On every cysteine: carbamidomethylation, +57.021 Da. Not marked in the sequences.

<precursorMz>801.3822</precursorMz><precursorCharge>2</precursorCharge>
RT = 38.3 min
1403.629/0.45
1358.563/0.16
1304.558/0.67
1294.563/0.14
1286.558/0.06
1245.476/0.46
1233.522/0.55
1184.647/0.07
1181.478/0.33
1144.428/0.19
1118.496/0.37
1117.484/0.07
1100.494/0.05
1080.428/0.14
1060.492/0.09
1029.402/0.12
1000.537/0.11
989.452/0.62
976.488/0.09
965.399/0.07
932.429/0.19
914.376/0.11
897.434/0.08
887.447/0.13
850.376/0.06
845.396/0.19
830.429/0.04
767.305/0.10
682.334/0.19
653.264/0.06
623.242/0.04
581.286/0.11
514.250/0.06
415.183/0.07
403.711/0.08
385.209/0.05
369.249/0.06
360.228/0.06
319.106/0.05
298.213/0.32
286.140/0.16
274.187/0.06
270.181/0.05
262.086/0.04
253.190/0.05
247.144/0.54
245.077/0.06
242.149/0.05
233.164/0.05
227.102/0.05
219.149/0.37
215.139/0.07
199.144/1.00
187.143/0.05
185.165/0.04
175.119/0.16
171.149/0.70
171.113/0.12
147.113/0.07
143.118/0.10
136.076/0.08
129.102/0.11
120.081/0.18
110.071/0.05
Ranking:
1. VVVADEGSYTCFVR: 99%
Molecular formula: C70H108N18O23S
Theoretical neutral mass: 1600.7555 Da
Error: -3.6 ppm
Share of listed intensity explained: 68%
Bonds covered: 11 of 13
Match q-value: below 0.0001
Measured neutral mass: 1600.750 Da
Interpreted peaks:
| m/z | ion |
|---|---|
| 120.081 | F immonium |
| 136.076 | Y immonium |
| 143.118 | VA-CO internal |
| 171.113 | VA internal |
| 171.149 | a2+ |
| 175.119 | y1+ |
| 199.144 | b2+ |
| 219.149 | FV-CO internal |
| 245.077 | DE internal |
| 247.144 | FV internal |
| 262.086 | TC internal |
| 270.181 | VVA internal |
| 274.187 | y2+ |
| 286.140 | VAD internal |
| 298.213 | b3+ |
| 369.249 | b4+ |
| 385.209 | VVAD internal |
| 415.183 | VADE internal |
| 581.286 | y4+ |
| 682.334 | y5+ |
| 845.396 | y6+ |
| 932.429 | y7+ |
| 989.452 | y8+ |
| 1118.496 | y9+ |
| 1233.522 | y10+ |
| 1286.558 | y11-H2O+ |
| 1304.558 | y11+ |
| 1403.629 | y12+ |

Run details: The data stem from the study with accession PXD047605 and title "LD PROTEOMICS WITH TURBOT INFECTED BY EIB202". Sample origin: Scophthalmus maximus. Experimental condition: material: liver lipid droplets; time: 48 hours post-injection; treatment: PBS injection (control). Protein cleavage by trypsin. Instrument: Q Exactive HF (fragmentation by HCD).